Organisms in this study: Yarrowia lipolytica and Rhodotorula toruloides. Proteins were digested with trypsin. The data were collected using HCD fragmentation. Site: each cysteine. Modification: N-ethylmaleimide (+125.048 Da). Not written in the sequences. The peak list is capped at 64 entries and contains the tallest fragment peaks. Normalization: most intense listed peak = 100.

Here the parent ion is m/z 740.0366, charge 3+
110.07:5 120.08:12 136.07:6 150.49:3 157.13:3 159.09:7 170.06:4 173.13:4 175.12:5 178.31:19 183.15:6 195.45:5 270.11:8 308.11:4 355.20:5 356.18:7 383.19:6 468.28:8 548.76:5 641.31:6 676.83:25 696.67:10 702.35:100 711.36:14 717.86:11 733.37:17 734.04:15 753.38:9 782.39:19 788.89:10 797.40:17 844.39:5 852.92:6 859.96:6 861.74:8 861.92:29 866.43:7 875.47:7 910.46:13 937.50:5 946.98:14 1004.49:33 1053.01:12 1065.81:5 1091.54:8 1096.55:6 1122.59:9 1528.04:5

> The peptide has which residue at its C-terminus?
Arginine, i.e. R.

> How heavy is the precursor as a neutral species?
2217.088 Da, obtained as 3 × (m/z − 1.00728).

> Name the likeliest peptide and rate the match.
LPDGLEQLAANWQAHQEAAR
Confidence: very high, 99%

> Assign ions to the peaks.
702.35 = y19^3+; 1004.49 = y18^2+; 861.92 = y15^2+; 676.83 = y12^2+; 782.39 = y7; 733.37 = y13^2+; 797.40 = y14^2+; 734.04 = parent-H2O^3+; 711.36 = y6; 946.98 = y17^2+; 910.46 = y8; 1053.01 = y19^2+; 788.89 = y14-NH3^2+; 753.38 = b7; 1122.59 = b11; 270.11 = PDG internal; 159.09 = imm(W); 356.18 = y6^2+; 852.92 = y15-H2O^2+; 383.19 = b4; 641.31 = y11^2+; 1096.55 = y9; 183.15 = a2; 355.20 = a4; 937.50 = b9; 175.12 = y1; 110.07 = imm(H)